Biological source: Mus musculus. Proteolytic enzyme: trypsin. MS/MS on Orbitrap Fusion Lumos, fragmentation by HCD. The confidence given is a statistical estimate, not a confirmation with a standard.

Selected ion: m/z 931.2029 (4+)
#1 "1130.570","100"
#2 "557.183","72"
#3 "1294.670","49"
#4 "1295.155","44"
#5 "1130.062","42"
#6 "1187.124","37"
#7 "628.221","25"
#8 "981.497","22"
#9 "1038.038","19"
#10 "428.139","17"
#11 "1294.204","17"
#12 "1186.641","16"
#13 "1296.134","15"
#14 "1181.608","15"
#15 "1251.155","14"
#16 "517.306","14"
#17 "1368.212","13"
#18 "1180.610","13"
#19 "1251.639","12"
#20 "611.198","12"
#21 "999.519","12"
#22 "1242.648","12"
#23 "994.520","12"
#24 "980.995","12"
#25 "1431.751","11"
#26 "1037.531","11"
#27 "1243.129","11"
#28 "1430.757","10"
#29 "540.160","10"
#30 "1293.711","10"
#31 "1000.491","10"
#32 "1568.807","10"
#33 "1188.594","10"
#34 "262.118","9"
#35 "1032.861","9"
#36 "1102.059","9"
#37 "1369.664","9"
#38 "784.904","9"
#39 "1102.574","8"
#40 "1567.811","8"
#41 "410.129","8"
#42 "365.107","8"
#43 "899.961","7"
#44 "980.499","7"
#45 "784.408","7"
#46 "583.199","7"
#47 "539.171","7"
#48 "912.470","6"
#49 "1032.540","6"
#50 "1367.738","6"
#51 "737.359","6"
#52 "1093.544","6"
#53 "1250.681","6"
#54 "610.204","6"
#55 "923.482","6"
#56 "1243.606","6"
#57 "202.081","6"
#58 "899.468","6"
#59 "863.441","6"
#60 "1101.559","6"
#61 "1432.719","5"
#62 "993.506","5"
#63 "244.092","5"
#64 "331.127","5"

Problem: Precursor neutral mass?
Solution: Mass (neutral) 3720.782 Da, computed as (m/z − 1.00728) × 4.

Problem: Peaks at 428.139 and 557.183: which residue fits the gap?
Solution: Gap: 129.044 | Match: glutamate (E) | Residue mass: 129.043

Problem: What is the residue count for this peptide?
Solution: The peptide has 32 residues.

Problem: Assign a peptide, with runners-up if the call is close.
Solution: (pyro)-QDSNEAVGGFFSQIGQLYMVHHLWAYKDLQTR [secure]

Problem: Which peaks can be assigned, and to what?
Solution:
262.118 int(GGF)
331.127 int(SNE)
410.129 b4-18
428.139 b4
517.306 y4
539.171 b5-18
540.160 b5-17
557.183 b5
610.204 b6-18
611.198 b6-17
628.221 b6
784.408 y12(2+)
784.904 y12(2+) M+1
899.468 y14(2+)
923.482 y7
980.995 y15(2+)
981.497 y15(2+) M+1
994.520 y8
1037.531 y16(2+)
1038.038 y16(2+) M+1
1101.559 y17(2+)
1102.059 y17(2+) M+1
1130.062 y18(2+)
1130.570 y18(2+) M+1
1180.610 y9
1181.608 y9 M+1
1186.641 y19(2+)
1293.711 y10
1430.757 y11
1431.751 y11 M+1
1432.719 y23-17(2+)
1567.811 y12
1568.807 y12 M+1

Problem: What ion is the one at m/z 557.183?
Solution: At m/z 557.183 the ion is b5, which denotes the first 5 residues (QDSNE), charge 1+.

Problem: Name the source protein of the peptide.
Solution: Glioblastoma amplified sequence (Nipsnap2, Q7TMG8), residues 209 to 240.

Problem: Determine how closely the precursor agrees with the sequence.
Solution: That is an error of +1.1 ppm, since the calculated m/z is 931.2019.